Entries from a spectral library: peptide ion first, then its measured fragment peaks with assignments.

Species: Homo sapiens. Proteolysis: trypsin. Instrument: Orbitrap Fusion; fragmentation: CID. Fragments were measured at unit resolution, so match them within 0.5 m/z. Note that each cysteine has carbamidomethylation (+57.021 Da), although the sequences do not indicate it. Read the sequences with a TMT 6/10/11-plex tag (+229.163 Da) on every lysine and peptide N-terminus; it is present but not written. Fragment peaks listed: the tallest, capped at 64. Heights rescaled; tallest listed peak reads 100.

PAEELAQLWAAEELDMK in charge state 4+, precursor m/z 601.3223
254.16 4 y2(2+)
311.69 8 y3(2+)
359.25 6
368.30 6 y4(2+)
375.82 5
376.43 70 y1
385.34 13 b5(2+)
401.13 6
420.85 45 b6(2+)
484.85 30 b7(2+)
487.22 4
507.28 39 y2
508.40 5 y2 13C
513.63 6
523.98 3
527.35 4 b3
532.88 13
541.44 100 b8(2+)
556.74 16
558.10 5
559.15 5
568.40 22 y8(2+)
585.26 7
587.15 5
588.43 7
592.31 6
594.13 3
622.29 54 y3
623.46 9 y3 13C
629.22 7
632.82 34
634.50 34 b9(2+)
652.05 4
652.79 7
656.32 9 b4
661.18 70 y9(2+) or b10-H2O(2+)
661.89 40
670.04 53 b10(2+)
676.52 44
700.47 14
705.51 26 b11(2+)
706.26 4
718.02 25 y10(2+)
735.41 3 y4
769.98 39 b12(2+)
772.96 6 y11-H2O(2+)
781.91 17 y11(2+)
782.64 5
813.37 4
815.23 8
817.66 6 y12(2+)
834.66 55 b13(2+)
835.58 5
840.46 7 b6
891.17 18 b14(2+)
946.30 5
948.37 16 b15(2+)
949.05 17
968.45 12 b7
969.32 5 b7 13C
1081.65 13 b8
1082.70 5 b8 13C
1267.85 11 b9
1338.62 5 b10
Probability correct: 0.99

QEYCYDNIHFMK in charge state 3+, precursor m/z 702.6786
230.14 5
251.22 2
257.13 3
279.07 3
285.11 7
348.14 2
358.21 4 b1
365.19 2
376.25 21 y1
377.26 2 y1 13C
393.07 4
396.41 52 y4(2+)
398.13 3
452.86 5 y5(2+)
487.27 10 b2
488.18 2 b2 13C
501.32 2
507.30 73 y2
508.37 16 y2 13C
509.97 27 y6(2+)
550.47 3
602.09 4
636.22 4
648.89 3 y8(2+)
650.40 11 b3
651.38 3 b3 13C
653.20 2
654.36 100 y3
655.35 40 y3 13C
656.42 6
658.60 26 b8(2+)
672.50 3
691.19 8
697.02 28 p-H2O(3+)
713.12 12
718.48 10
719.41 5
727.16 75 b9(2+)
786.19 3
786.83 7
791.46 52 y4
792.63 30 y4 13C
800.83 47 b10(2+)
810.75 36 y10(2+)
866.07 9 b11(2+) or y11-H2O(2+)
866.90 6
875.19 7 y11(2+)
930.98 3
966.40 4
973.45 6 b5
974.77 17
975.89 15
1088.46 25 b6
1089.49 15 b6 13C
1090.62 4
1202.60 26 b7
1203.58 15 b7 13C
1204.57 5
1287.65 3
1288.65 2
1298.62 2
1315.65 36 b8
1316.63 30 b8 13C
1317.78 10
Probability correct: 0.99